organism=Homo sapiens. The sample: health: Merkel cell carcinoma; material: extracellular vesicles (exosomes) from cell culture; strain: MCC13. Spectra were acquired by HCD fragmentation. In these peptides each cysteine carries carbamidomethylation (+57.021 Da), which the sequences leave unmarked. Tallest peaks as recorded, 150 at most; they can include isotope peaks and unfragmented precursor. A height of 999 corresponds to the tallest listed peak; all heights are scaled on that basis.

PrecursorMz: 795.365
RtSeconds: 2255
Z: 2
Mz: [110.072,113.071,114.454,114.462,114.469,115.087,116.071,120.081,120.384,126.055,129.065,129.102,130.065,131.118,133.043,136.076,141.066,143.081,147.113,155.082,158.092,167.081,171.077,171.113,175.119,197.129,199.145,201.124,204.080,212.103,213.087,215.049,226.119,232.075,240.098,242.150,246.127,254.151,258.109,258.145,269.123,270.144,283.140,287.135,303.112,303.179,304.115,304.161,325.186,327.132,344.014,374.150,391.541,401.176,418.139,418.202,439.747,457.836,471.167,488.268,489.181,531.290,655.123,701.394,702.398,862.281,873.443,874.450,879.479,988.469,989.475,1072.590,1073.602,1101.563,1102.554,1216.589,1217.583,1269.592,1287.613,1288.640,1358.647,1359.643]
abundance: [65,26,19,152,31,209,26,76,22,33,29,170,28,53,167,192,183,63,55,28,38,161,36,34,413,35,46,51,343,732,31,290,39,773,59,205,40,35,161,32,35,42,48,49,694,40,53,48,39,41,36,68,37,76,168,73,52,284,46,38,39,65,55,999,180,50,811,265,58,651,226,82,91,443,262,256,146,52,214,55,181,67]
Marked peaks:
701.394	y6
873.443	y8
232.075	b2
303.112	b3
988.469	y9
1101.563	y10
175.119	y1
204.080	a2
874.450	y8 M+1
1216.589	y11
989.475	y9 M+1
1287.613	y12
115.087	int. AA-CO
1358.647	y13
702.398	y6 M+1
418.139	int. CAAD
133.043	imm. C(cam)
258.109	int. AAD
1217.583	y11 M+1
401.176	y3-NH3
418.202	y3
374.150	b4
1359.643	y13 M+1
531.290	y4
143.081	int. AA
304.115	b3 M+1
1269.592	y12-H2O
287.135	y2-NH3
304.161	y2
471.167	b5-H2O
489.181	b5
158.092	y1-NH3
171.113	int. GI
What it could be: {"ACAADIDGDGILNER": 0.99}
Intensity explained: 65%
Backbone bonds with an ion: 11 of 14
From protein: Thrombospondin-1 (THBS1, P07996)
Protein's organism: Homo sapiens
Precursor neutral mass: 1588.715 Da